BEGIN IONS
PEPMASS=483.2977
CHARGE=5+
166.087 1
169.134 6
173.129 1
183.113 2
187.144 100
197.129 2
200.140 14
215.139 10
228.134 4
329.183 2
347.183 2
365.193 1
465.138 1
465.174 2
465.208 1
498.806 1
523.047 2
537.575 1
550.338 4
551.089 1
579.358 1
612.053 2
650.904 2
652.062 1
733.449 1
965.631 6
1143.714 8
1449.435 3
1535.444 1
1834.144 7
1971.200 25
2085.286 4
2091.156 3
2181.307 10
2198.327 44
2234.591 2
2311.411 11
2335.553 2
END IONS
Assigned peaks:
y10 1143.714
y16 1834.144
y16 3+ 612.053
y17 +H 1971.200
y19 +NI 2198.327
y19 3+ 733.449
y20 +I 2311.411
b2 +TI 215.139
b3 +N 329.183
y19-NH3 2181.307
b2-H2O 197.129
a2 187.144
internal IN-CO 200.140
internal IN 228.134
internal NIH 365.193
Top candidate: TINIHKRIHGVGFKKRAPRAL, probability 0.90
PTMs: none | Elemental formula: C109H186N38O24 | Precursor mass error: +0.8 ppm | Explained intensity: 83% | Cleavages seen: 6 of 20 | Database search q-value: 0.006 | Organism: Homo sapiens | Observed mass: 2411.452 Da | Residues the ladder does not order: K6-V11, G12-L21

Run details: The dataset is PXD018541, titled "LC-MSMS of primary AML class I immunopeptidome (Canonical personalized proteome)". Taxon: Homo sapiens. Sample conditions: material: leukemic blasts; clinical group: acute myeloid leukemia; extract: MHC class I peptides. Prep note: protease digestion skipped. Instrument for these spectra: Q Exactive HF.